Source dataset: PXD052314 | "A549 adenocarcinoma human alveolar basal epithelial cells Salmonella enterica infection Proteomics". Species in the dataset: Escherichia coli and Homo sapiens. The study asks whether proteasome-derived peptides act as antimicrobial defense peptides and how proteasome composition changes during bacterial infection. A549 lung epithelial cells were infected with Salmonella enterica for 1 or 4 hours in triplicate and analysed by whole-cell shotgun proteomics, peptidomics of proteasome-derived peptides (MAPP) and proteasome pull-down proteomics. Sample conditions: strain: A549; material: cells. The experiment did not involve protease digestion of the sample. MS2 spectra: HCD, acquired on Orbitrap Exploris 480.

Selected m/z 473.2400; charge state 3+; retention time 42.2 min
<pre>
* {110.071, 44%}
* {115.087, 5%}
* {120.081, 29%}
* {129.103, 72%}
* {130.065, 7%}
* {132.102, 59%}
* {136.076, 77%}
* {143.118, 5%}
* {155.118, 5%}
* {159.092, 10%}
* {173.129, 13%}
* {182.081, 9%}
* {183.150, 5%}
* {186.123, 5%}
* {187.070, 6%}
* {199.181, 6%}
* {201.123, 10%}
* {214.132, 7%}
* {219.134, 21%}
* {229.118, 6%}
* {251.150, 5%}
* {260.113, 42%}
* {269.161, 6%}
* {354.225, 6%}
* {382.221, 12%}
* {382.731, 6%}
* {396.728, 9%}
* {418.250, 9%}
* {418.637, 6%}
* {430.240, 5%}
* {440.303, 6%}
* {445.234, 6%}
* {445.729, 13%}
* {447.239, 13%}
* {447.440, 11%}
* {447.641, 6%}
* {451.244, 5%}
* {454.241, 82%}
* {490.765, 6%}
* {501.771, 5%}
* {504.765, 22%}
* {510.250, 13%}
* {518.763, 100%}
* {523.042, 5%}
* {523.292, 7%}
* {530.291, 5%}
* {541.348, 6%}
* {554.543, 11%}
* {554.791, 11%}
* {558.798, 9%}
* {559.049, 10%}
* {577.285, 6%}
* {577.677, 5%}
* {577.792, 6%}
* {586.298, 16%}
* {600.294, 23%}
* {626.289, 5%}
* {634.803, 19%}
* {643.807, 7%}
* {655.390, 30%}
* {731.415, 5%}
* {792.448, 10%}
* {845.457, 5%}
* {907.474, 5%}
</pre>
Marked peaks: 110.071 (imm. H), 132.102 (y1), 136.076 (imm. Y), 201.123 (y2-H2O), 219.134 (y2), 396.728 (b7++), 440.303 (b4), 445.234 (b8-H2O++), 445.729 (b8-NH3++), 454.241 (b8++), 510.250 (b9-NH3++), 518.763 (b9++), 541.348 (b5), 600.294 (b10++), 634.803 (b11-H2O++), 643.807 (b11++), 655.390 (b6), 792.448 (b7), 907.474 (b8)
Putative peptide: RIGITNHDEYSL
Est. probability: 99%
Alternatives: none in contention
Elemental formula: C61H96N18O21 | Theoretical neutral mass: 1416.6997 Da | Mass error: -1.1 ppm | Bond coverage: 8 of 11 | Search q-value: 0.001 | Source protein: Talin-1 (TLN1, Q9Y490) | Protein positions: 118-129 | Protein's organism: Homo sapiens | Precursor neutral mass: 1416.698 Da | Order taken from the database: R1-I4